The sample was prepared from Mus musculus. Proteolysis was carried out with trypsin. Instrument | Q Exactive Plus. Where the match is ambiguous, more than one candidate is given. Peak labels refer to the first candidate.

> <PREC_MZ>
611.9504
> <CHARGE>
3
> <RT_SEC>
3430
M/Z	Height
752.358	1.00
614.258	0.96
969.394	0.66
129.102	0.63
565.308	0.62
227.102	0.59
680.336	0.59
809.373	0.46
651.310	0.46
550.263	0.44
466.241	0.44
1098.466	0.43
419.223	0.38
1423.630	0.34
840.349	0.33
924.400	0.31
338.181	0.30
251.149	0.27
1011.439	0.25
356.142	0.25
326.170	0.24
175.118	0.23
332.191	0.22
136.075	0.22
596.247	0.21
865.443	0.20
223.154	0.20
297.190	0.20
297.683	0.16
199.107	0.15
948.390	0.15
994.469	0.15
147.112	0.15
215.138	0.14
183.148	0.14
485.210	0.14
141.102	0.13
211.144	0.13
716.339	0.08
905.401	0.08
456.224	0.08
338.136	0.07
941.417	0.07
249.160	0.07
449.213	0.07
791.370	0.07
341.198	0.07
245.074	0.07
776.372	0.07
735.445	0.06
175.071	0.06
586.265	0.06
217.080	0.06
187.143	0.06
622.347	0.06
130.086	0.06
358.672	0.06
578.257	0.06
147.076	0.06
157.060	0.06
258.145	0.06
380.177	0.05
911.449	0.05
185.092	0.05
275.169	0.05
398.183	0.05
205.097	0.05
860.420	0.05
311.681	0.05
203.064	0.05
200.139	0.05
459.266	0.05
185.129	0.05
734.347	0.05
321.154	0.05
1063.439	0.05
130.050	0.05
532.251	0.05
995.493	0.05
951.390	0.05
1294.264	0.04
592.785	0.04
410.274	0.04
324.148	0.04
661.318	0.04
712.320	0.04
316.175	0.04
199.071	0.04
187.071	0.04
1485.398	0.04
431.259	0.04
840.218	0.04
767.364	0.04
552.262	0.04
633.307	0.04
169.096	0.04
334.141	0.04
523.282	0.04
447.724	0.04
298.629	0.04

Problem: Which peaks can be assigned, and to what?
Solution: 129.102 is y1-H2O; 130.086 is y1-NH3; 147.112 is y1; 223.154 is a2; 251.149 is b2; 258.145 is y2-NH3; 275.169 is y2; 298.629 is b5-H2O^2; 332.191 is y3; 334.141 is int. TTM; 356.142 is int. EPE; 380.177 is b3-H2O; 398.183 is b3; 419.223 is y4; 532.251 is y5-H2O; 550.263 is y5; 586.265 is a5; 596.247 is b5-H2O; 614.258 is b5; 651.310 is y6; 734.347 is y7-H2O; 752.358 is y7; 840.349 is b7; 865.443 is y8; 905.401 is b8-CH4SO; 951.390 is b8-H2O; 969.394 is b8

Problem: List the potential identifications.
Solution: HIM[+15.9949]SEPEEITTMSGQK - 99%
Likely co-fragmented peptide: LPAKPEVSSDEDVQYR (3+), giving 175.118 is y1; 211.144 is b2; 338.181 is y2; 410.274 is b4; 466.241 is y3; 565.308 is y4; 680.336 is y5; 809.373 is y6; 924.400 is y7; 1011.439 is y8; 1098.466 is y9; 1423.630 is y12